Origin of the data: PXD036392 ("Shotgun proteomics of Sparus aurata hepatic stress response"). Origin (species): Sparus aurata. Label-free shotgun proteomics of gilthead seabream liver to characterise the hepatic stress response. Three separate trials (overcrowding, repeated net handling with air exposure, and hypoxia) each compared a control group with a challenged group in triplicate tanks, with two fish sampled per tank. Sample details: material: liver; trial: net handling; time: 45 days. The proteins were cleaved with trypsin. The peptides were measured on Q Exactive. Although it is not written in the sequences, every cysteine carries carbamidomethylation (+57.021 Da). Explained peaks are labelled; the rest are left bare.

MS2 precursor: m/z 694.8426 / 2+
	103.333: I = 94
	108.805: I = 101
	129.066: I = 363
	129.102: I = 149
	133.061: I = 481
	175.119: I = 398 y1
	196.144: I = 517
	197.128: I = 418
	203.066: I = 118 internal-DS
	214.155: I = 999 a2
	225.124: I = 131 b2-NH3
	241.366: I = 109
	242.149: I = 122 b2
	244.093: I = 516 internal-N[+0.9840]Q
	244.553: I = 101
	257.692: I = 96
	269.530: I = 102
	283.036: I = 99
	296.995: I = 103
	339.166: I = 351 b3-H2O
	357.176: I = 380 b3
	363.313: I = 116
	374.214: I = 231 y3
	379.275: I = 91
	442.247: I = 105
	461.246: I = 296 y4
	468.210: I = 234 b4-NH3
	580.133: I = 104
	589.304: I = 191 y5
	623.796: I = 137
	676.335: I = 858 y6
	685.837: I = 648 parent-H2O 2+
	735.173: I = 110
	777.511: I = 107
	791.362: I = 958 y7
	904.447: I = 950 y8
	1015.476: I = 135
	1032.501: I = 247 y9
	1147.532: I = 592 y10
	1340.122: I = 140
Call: QIN[+0.9840]QLDSQSAQR (confidence 99%)
Intensity explained: 69%; Bond coverage: 9 of 11; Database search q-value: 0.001; Source protein: Fibrinogen alpha chain (fga, A0A671UFZ0); Species: Sparus aurata; Measured neutral mass: 1387.671 Da